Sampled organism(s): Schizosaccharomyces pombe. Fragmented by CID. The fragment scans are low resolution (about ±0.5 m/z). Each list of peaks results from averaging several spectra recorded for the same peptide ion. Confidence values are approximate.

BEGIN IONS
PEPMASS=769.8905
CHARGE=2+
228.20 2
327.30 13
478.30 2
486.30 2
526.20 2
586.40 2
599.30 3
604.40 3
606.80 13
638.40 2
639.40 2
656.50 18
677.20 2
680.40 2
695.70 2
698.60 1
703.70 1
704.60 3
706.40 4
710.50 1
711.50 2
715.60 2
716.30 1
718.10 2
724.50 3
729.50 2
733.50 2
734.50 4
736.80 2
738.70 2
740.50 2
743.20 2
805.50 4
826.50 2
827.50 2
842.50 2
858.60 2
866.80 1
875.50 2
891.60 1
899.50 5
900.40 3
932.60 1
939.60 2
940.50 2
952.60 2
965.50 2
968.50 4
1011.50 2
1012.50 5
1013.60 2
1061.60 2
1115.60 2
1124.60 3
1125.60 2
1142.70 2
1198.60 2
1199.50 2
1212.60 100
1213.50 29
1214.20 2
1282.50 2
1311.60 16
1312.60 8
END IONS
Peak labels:
478.30: y4
706.40: y6
968.50: y8
1212.60: y10
606.80: y10^2
1311.60: y11
656.50: y11^2
228.20: b2
327.30: b3
734.50: b6
1061.60: b9
1213.50: y10 isotope
1312.60: y11 isotope
Matches:
* NIVPFYVDIDDTK (99%)
Mods: none
Molecular formula: C71H107N15O23
Backbone bonds with an ion: 6 of 12
Stretches of unproven order: N1-I2, P4-F5, D8-I9, D10-K13